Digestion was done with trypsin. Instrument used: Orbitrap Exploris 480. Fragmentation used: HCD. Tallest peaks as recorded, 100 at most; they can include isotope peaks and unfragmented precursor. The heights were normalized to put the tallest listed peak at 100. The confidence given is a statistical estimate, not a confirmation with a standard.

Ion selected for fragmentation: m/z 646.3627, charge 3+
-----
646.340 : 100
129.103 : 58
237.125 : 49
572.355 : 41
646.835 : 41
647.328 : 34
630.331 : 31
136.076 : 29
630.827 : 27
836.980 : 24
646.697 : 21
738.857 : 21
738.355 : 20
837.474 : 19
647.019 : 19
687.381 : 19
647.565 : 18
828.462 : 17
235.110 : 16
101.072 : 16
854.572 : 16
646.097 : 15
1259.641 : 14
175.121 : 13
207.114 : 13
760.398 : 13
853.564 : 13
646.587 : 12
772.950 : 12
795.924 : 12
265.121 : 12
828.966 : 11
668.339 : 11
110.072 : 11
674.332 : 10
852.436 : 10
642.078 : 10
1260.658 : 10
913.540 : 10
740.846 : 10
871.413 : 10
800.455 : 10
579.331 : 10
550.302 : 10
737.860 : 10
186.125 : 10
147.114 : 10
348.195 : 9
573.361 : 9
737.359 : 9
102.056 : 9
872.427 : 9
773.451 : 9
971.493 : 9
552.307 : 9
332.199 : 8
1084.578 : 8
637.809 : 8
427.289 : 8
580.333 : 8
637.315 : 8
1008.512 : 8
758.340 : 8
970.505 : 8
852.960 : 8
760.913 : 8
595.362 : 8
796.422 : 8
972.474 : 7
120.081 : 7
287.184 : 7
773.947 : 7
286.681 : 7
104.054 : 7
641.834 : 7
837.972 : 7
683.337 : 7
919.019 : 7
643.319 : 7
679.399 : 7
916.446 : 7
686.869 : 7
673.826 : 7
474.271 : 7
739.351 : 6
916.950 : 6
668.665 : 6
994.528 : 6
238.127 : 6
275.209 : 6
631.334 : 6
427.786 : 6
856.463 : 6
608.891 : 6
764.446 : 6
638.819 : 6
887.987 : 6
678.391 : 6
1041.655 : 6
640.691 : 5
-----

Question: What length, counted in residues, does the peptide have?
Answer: Number of residues: 16.

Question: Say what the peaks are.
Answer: y1 at 175.121 | y5 at 572.355 | y5(2+) at 286.681 | y6 at 687.381 | y7 at 800.455 | y8 at 913.540 | y9 at 1041.655 | y13(2+) at 772.950 | y14(2+) at 836.980 | b2 at 265.121 | y13-NH3(2+) at 764.446 | y14-NH3(2+) at 828.462 | a2 at 237.125 | precursor-NH3(3+) at 640.691 | immonium Q at 101.072 | immonium E at 102.056 | immonium F at 120.081 | immonium Y at 136.076 | a2+i at 238.127 | y5+i at 573.361 | y13(2+)+i at 773.451 | y13(2+)+2i at 773.947 | y14-NH3(2+)+i at 828.966

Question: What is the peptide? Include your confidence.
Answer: TYQEQVFKILDPAKTR
Confidence in the match: firm

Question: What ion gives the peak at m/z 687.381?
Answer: The peak at m/z 687.381 is assigned to y6, which represents the last 6 residues (DPAKTR), charge 1+.

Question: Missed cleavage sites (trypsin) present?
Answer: 2, located after K8 and K14.

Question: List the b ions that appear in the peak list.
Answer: b2.

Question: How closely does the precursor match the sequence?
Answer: Calculated m/z: 646.3545; error: +12.6 ppm.